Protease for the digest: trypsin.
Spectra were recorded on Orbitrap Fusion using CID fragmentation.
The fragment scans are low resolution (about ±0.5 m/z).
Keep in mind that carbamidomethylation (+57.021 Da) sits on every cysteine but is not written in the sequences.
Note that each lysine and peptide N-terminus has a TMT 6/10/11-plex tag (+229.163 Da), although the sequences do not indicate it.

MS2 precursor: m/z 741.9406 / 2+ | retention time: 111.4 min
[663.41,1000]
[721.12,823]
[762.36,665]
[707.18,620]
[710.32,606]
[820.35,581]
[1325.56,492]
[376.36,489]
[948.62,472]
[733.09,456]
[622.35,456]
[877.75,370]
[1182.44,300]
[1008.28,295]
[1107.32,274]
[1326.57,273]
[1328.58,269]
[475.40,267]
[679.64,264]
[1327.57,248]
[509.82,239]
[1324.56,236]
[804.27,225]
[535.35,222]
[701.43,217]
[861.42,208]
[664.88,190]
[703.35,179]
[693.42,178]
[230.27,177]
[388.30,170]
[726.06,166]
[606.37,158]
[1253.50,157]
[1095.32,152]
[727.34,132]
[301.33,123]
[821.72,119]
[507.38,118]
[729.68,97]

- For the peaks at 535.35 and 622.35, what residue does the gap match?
  A residue mass of 87.03, that of serine (S), matches the observed gap of 87.00.

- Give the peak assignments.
  b1 (301.33) | y1 (376.36) | b2 (388.30) | y2 (475.40) | a3 (507.38) | b3 (535.35) | y3 (606.37) | b4 (622.35) | y4 (663.41) | a5 (693.42) | b5-H2O (703.35) | parent-H2O(2+) (733.09) | y5 (762.36) | b6 (820.35) | y6 (861.42) | y7 (948.62) | y9 (1182.44)

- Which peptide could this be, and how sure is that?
  #1 ASFSVVGMVK - 0.99

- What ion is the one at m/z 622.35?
  That peak, m/z 622.35, is b4: the first 4 residues (ASFS), charge 1+.

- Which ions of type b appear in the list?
  b1, b2, b3, b4 and b6.

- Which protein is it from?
  Wolframin (WFS1, O76024), residues 616 to 625.